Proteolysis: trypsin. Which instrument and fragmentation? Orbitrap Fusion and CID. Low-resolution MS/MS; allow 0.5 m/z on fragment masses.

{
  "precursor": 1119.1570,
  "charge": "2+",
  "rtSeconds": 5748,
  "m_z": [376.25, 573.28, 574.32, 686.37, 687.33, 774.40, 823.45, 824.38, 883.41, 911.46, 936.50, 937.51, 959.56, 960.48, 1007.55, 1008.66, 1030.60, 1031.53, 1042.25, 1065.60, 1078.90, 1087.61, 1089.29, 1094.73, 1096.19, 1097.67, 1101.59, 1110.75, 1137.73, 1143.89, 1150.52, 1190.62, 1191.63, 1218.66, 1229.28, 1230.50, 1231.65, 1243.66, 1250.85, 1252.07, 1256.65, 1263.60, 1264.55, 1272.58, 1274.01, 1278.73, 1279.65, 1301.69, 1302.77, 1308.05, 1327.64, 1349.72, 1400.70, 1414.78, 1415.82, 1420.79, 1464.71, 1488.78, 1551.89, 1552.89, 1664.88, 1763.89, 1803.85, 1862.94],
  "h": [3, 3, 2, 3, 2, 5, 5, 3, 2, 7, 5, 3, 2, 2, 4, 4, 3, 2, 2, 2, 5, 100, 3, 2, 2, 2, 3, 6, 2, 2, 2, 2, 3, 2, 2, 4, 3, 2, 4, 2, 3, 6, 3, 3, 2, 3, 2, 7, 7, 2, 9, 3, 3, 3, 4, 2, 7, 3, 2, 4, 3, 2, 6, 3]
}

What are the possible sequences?
[TMT6plex]-GNTALHIASLAGQAEVVK[TMT6plex] - confident, 99%

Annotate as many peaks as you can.
376.25 → y1
573.28 → b4
774.40 → y5
823.45 → b6
824.38 → b6 isotope
936.50 → b7
937.51 → b7 isotope
959.56 → y7
1007.55 → b8
1030.60 → y8
1031.53 → y8 isotope
1094.73 → b9
1190.62 → b10-NH3
1278.73 → b11
1279.65 → b11 isotope
1301.69 → y11
1414.78 → y12
1551.89 → y13
1664.88 → y14

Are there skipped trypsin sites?
The peptide contains none.

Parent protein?
Ankyrin-2 (ANK2, Q01484), residues 97 to 114; the same sequence is also encoded elsewhere (other genes: 1).

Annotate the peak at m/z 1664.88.
The ion observed at m/z 1664.88 is y14. It represents the last 14 residues (LHIASLAGQAEVVK), charge 1+.

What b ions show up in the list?
b4, b6, b7, b8, b9 and b11.